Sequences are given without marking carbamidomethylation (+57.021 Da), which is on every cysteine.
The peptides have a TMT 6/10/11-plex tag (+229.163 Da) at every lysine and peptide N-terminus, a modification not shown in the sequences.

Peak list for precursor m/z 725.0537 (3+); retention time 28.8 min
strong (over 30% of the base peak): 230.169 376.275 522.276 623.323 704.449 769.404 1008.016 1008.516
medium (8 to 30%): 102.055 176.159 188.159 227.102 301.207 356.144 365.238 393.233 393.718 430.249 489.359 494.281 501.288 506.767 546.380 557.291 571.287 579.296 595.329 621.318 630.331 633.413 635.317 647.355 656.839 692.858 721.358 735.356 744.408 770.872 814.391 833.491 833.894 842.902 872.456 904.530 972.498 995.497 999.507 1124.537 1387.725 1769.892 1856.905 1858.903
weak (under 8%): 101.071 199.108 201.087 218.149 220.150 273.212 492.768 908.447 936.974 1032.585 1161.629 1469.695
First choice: AEAERPEEQAEASGLK - 99%
Modifications: only the fixed ones
Monoisotopic mass: 2172.1428 Da
Precursor error: -1.6 ppm
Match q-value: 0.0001
Ion assignments:
  101.071 Q immonium
  102.055 E immonium
  199.108 int PE-CO
  201.087 int EA
  227.102 int PE
  230.169 whole tag
  273.212 a_1+
  301.207 b_1+
  356.144 int PEE
  376.275 y_1+
  393.718 b_5++
  430.249 b_2+
  489.359 y_2+
  501.288 b_3+
  506.767 b_7++
  546.380 y_3+
  571.287 b_8++
  630.331 b_4+
  633.413 y_4+
  635.317 b_9++
  704.449 y_5+
  735.356 b_11++
  769.404 b_5-NH3+
  770.872 b_12++
  814.391 b_13++
  833.491 y_6+
  833.894 b_14-H2O++
  842.902 b_14++
  872.456 y_14++
  904.530 y_7+
  936.974 y_15++
  995.497 b_7-NH3+
  1032.585 y_8+
  1124.537 b_8-NH3+
  1161.629 y_9+
  1387.725 y_11+
  1469.695 b_11+

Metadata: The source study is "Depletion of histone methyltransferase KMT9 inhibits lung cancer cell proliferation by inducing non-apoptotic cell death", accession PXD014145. The origin of the sample is Homo sapiens. Sample details: strain: A549; material: cells; time: 3 days after transfection; medium: DMEM with 10% fetal calf serum; mixed conditions: siControl and siKMT9alpha knock-down, 4 replicates each. Digestion was done with trypsin. Spectra from Q Exactive, fragmentation method HCD.